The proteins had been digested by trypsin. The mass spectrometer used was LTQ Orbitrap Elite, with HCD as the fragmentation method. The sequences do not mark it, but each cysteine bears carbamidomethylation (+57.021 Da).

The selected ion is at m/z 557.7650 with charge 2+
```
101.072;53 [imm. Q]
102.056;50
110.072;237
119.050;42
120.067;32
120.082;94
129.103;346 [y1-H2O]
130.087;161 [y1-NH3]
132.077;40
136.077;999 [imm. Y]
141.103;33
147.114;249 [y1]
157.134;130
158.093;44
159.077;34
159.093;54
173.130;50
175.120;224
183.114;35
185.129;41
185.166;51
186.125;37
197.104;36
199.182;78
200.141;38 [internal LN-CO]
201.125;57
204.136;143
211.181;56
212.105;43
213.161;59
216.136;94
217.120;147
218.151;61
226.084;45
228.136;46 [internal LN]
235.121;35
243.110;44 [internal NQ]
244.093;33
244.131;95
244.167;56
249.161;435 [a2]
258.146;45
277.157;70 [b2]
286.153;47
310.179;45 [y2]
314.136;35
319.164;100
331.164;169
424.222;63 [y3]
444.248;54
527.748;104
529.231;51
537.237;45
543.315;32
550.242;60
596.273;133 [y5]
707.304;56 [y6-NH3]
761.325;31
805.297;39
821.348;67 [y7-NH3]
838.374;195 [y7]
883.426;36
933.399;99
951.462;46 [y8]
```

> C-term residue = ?
Lysine, symbol K.

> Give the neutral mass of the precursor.
It is 1113.515 Da, since (m/z − 1.00728) × 2 gives that value.

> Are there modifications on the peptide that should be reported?
No.

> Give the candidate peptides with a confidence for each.
YLNQGDNYK, probability 0.99

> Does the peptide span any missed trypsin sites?
None.

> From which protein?
Mannosyltransferase (KTR4, Q59QH4), residues 331 to 339.